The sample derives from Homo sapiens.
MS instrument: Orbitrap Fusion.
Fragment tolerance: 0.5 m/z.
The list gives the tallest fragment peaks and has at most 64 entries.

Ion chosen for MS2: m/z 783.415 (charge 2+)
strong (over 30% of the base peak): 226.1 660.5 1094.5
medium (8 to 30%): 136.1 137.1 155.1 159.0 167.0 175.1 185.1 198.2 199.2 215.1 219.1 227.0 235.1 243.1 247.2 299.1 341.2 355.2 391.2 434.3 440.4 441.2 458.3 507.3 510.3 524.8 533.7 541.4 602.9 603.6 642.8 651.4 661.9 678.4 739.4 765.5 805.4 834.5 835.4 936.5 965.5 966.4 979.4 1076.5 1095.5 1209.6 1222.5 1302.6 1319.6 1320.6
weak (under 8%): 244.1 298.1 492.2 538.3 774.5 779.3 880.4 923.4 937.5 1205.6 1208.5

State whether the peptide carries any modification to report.
Yes; a heavy SILAC label on K14.

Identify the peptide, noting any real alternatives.
FVPQEMGVHTVSVK(+8.01) (confidence 99%)

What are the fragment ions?
mz,ion
155.1,y1+
341.2,y3+
541.4,y5+
678.4,y6+
834.5,y8+
965.5,y9+
1094.5,y10+
1222.5,y11+
1319.6,y12+
660.5,y12++
247.2,b2+
1076.5,y10-H2O+
1205.6,y11-NH3+
1302.6,y12-NH3+
1208.5,b11-NH3+
219.1,a2+
774.5,parent-H2O++
835.4,y8+ M+1
966.4,y9+ M+1
1095.5,y10+ M+1
1320.6,y12+ M+1

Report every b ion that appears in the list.
b2.

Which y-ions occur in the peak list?
y1, y3, y5, y6, y8, y9, y10, y11 and y12.